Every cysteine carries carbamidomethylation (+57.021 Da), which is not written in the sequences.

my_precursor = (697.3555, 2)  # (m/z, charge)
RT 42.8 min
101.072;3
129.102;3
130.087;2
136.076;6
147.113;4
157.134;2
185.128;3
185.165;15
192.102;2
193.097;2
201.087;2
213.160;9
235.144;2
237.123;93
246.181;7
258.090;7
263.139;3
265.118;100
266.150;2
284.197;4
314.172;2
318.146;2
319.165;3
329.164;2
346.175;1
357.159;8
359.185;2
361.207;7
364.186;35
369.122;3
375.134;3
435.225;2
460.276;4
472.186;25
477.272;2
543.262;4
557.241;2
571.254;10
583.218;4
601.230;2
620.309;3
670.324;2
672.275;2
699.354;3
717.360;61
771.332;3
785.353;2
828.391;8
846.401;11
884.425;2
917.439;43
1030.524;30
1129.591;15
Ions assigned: 147.11 [y1], 246.18 [y2], 361.21 [y3], 460.28 [y4], 620.31 [y5], 717.36 [y6], 359.19 [y6++], 846.40 [y7], 917.44 [y8], 1030.52 [y9], 1129.59 [y10], 265.12 [b2], 364.19 [b3], 477.27 [b4], 129.10 [y1-H2O], 130.09 [y1-NH3], 699.35 [y6-H2O], 828.39 [y7-H2O], 346.18 [b3-H2O], 237.12 [a2], 157.13 [IA-CO internal], 185.13 [IA internal], 185.17 [VI-CO internal], 201.09 [AE internal], 213.16 [VI internal], 235.14 [YV-CO internal], 258.09 [PC internal], 263.14 [YV internal], 284.20 [VIA internal], 314.17 [IAE internal], 357.16 [PCV internal], 375.13 [CVD internal], 472.19 [PCVD internal], 571.25 [PCVDV internal], 136.08 [Imm-Y]
Match: TYVIAEPCVDVK
Est. probability: 0.99
Also possible: none found
Theoretical neutral mass: 1392.6959 Da
Share of listed intensity explained: 93%
Cleavages seen: 10 of 11
Taxon: Frankia alni
Measured neutral mass: 1392.696 Da
Order not shown by the fragments: T1-Y2

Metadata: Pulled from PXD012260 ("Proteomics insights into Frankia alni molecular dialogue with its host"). The origin of the sample is Frankia alni ACN14a. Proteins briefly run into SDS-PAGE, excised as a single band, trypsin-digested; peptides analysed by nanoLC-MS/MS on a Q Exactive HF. The sample: strain: ACN14a. Proteins were proteolysed with trypsin.